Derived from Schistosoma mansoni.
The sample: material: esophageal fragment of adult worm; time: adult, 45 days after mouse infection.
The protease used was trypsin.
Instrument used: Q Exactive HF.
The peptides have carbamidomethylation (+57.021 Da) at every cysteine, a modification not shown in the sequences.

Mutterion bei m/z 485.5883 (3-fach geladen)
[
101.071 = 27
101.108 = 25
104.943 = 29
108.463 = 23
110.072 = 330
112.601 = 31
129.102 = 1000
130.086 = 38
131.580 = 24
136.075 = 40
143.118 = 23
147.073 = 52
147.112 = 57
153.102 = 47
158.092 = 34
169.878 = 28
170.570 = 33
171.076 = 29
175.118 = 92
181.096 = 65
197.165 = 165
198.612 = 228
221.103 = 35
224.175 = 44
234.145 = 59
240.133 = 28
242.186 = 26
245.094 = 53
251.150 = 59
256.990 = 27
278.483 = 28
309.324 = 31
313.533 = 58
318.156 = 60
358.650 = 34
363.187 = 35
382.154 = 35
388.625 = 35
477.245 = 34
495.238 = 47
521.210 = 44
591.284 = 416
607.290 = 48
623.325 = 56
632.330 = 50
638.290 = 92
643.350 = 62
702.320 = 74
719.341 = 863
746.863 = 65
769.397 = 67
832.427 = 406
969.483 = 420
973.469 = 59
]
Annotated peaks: 175.118 = y1+; 591.284 = y5+; 719.341 = y6+; 832.427 = y7+; 969.483 = y8+; 607.290 = y10++; 242.186 = b2+; 158.092 = y1-NH3+; 702.320 = y6-NH3+; 224.175 = b2-H2O+; 101.108 = a1+; 245.094 = internal-PM[Oxidation]; 251.150 = internal-HL; 382.154 = internal-PM[Oxidation]H; 495.238 = internal-LPM[Oxidation]H; 101.071 = imm. Q; 110.072 = imm. H
Best candidate: KLPM[Oxidation]HLQSSQNR, almost certain, 99%
Modifications: oxidation on M4
Precursor mass error: -2.0 ppm
Organism: Schistosoma mansoni
Measured neutral mass: 1453.743 Da
Residues the ladder does not order: K1-L2, P3-M4, S8-N11